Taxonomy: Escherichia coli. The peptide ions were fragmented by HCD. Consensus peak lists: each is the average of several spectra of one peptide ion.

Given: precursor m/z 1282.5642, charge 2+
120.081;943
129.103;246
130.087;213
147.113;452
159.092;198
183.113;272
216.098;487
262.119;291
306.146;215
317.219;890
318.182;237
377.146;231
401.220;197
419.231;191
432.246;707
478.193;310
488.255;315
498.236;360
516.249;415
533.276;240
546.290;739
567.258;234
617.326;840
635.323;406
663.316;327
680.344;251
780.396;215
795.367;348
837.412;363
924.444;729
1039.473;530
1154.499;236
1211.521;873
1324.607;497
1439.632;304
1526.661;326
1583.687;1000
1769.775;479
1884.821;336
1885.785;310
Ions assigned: {"y1 +K": 147.113, "y3 +GI": 317.219, "y4 +N[Deamidated]": 432.246, "y5 +N": 546.290, "y6 +A": 617.326, "y7 +Y": 780.396, "y8 +G": 837.412, "y9 +S": 924.444, "y10 +D": 1039.473, "y11 +D": 1154.499, "y12 +G": 1211.521, "y13 +L": 1324.607, "y14 +D": 1439.632, "y15 +S": 1526.661, "y16 +G": 1583.687, "y17 +W": 1769.775, "b3 +IGF": 318.182, "b4 +T": 419.231, "b5 +N": 533.276, "b6 +F": 680.344, "b7 +D": 795.367, "y1-H2O": 129.103, "y1-NH3": 130.087, "b4-H2O": 401.220, "b5-NH3": 516.249, "b6-NH3": 663.316, "internal-TN": 216.098, "internal-NF": 262.119, "internal-GFT": 306.146, "internal-NFD": 377.146, "internal-TNFD": 478.193, "F immonium": 120.081, "W immonium": 159.092}
Match: IGFTNFDWGSDLGDDSGYANN[Deamidated]GIK
Chance of being right: 99%
Not ruled out: none
Molecular formula: C113H158N28O41; Theoretical neutral mass: 2563.1139 Da; Matched intensity: 87%; Residues the ladder does not order: I1-F3, G22-I23